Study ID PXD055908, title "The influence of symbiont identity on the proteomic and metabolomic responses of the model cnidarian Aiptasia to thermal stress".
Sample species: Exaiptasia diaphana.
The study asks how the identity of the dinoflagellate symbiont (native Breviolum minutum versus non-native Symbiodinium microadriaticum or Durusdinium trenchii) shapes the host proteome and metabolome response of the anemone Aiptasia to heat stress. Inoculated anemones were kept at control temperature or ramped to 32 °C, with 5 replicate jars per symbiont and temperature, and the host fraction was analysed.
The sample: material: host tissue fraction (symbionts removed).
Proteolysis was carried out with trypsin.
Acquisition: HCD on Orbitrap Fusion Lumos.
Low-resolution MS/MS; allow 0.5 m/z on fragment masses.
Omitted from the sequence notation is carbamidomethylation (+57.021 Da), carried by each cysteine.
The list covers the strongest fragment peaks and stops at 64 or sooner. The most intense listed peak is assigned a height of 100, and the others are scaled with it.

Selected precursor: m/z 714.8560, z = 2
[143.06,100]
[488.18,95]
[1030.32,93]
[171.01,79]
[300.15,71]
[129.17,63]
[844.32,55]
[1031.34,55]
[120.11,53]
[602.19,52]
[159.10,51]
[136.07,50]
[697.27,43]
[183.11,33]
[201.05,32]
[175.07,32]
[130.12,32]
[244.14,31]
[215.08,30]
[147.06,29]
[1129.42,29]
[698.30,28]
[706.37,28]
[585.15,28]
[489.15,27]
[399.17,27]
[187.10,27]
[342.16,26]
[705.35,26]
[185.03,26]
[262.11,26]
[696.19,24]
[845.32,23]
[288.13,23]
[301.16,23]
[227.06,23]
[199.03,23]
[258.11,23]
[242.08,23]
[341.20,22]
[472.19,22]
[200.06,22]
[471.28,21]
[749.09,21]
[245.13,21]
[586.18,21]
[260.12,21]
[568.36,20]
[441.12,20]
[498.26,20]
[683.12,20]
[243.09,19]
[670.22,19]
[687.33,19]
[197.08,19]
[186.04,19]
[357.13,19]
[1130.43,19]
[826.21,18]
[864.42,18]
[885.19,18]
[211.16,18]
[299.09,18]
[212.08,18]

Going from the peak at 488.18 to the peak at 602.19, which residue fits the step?
Peak-to-peak difference 114.01; matches asparagine (N), residue mass 114.04.

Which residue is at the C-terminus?
Lysine (K)

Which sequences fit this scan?
GIEVWELNPEDK (0.99)

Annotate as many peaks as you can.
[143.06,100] a2
[488.18,95] y4
[1030.32,93] y8
[171.01,79] b2
[300.15,71] b3
[129.17,63] ?
[844.32,55] y7
[1031.34,55] y8 iso1
[120.11,53] ?
[602.19,52] y5
[159.10,51] imm(W)
[136.07,50] ?
[697.27,43] ?
[183.11,33] ?
[201.05,32] ?
[175.07,32] ?
[130.12,32] ?
[244.14,31] ?
[215.08,30] ?
[147.06,29] y1
[1129.42,29] y9
[698.30,28] ?
[706.37,28] ?
[585.15,28] b5 or y5-NH3
[489.15,27] y4 iso1
[399.17,27] b4
[187.10,27] ?
[342.16,26] ?
[705.35,26] ?
[185.03,26] ?
[262.11,26] y2
[696.19,24] b6-H2O
[845.32,23] y7 iso1
[288.13,23] ?
[301.16,23] ?
[227.06,23] ?
[199.03,23] ?
[258.11,23] ?
[242.08,23] ?
[341.20,22] ?
[472.19,22] ?
[200.06,22] ?
[471.28,21] ?
[749.09,21] ?
[245.13,21] ?
[586.18,21] ?
[260.12,21] ?
[568.36,20] ?
[441.12,20] ?
[498.26,20] ?
[683.12,20] ?
[243.09,19] ?
[670.22,19] ?
[687.33,19] ?
[197.08,19] ?
[186.04,19] ?
[357.13,19] ?
[1130.43,19] y9 iso1
[826.21,18] ?
[864.42,18] ?
[885.19,18] ?
[211.16,18] ?
[299.09,18] ?
[212.08,18] ?

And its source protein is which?
Probable glycerol kinase (A0A913XFZ2), residues 502 to 513 (other genes whose proteins hold it: 1).